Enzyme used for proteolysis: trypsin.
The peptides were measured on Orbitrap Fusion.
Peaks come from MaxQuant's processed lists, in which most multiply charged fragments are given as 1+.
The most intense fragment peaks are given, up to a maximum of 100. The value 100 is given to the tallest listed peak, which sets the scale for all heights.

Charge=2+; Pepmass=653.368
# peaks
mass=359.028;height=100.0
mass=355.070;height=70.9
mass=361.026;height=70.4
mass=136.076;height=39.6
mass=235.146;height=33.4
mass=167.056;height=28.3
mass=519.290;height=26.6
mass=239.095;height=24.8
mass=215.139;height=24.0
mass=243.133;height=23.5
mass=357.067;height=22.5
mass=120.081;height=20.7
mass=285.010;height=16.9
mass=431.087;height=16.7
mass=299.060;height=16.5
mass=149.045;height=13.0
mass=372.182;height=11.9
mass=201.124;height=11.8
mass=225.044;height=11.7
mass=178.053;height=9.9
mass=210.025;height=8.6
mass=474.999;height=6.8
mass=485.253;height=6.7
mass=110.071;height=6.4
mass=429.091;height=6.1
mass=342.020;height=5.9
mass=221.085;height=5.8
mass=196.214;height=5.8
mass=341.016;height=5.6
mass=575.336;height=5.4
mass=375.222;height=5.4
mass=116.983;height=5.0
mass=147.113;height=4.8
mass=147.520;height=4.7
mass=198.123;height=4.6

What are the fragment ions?
120.081  imm(F)
147.113  y1
215.139  a2
243.133  b2
372.182  b3
375.222  y3
485.253  b4
575.336  y5

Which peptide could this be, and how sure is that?
LEELFVSLVEK
Confidence: secure

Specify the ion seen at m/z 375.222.
m/z 375.222 corresponds to y3, i.e. the last 3 residues (VEK), charge 1+.